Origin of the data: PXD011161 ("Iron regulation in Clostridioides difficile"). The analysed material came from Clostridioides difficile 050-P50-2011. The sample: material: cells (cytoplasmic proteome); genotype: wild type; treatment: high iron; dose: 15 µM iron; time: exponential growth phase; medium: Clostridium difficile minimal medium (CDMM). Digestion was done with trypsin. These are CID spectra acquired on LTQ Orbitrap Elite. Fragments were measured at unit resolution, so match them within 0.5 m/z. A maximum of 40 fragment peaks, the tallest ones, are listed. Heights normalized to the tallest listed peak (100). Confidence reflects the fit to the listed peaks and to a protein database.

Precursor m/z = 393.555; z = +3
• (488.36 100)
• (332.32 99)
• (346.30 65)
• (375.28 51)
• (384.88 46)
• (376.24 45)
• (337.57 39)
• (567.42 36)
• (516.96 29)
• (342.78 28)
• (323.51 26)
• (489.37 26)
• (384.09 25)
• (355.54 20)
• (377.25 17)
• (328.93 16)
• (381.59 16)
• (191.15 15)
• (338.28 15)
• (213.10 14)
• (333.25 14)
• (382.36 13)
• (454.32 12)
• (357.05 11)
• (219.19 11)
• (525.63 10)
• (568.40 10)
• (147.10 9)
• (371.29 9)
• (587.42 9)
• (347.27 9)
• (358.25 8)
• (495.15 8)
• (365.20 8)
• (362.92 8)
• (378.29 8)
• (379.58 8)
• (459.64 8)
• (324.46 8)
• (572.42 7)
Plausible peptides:
  DHKNPVLIDK	99%
Theoretical neutral mass: 1177.6455 Da | Backbone bonds with an ion: 8 of 9 | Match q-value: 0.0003 | Observed mass: 1177.643 Da | Residues the ladder does not order: H2-K3
Annotation: 488.36 is y4 | 346.30 is b6^2 | 375.28 is y3 | 516.96 is b9^2 | 342.78 is y6^2 | 489.37 is y4+i | 355.54 is y9^3 | 191.15 is b3^2 | 147.10 is y1 | 587.42 is y5 | 495.15 is b4 | 459.64 is b8^2